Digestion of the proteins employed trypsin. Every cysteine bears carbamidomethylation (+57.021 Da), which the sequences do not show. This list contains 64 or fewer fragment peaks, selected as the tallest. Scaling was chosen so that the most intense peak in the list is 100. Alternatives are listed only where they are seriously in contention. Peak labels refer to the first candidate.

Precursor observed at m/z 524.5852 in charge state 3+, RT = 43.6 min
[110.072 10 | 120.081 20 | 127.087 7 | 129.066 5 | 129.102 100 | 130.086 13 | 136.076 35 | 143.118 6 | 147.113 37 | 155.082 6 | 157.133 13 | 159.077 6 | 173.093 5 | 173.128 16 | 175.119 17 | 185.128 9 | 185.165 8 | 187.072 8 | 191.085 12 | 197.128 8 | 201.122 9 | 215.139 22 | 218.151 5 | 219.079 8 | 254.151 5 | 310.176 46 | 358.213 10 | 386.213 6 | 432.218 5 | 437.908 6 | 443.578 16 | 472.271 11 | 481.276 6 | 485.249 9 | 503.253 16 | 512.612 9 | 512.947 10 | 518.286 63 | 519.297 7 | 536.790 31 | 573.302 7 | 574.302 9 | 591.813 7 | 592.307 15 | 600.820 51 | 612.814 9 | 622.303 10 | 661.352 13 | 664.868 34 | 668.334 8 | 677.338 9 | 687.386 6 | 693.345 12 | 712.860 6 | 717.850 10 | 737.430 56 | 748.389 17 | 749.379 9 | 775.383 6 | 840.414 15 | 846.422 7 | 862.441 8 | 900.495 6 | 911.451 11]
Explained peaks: Imm-H 110.07, Imm-F 120.08, Imm-Y 136.08, b2-CH4SO 155.08, a2 191.09, b2 219.08, y3 485.25, parent-CH4SO^3 503.25, y10^2 612.81, y4 622.30, y11-H2O^2 668.33, y11^2 677.34, y5 693.35, y12^2 712.86, y6 840.41, y7 911.45
Possible sequences:
- M[+15.9949]AEANKAFAHYRF - 99%
Mods: oxidation on M1; Mass error: -0.8 ppm; Matched intensity: 20%; Bonds covered: 8 of 12; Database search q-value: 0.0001; Precursor neutral mass: 1570.734 Da; Residues whose order the peaks leave open: A4-K6, Y11-F13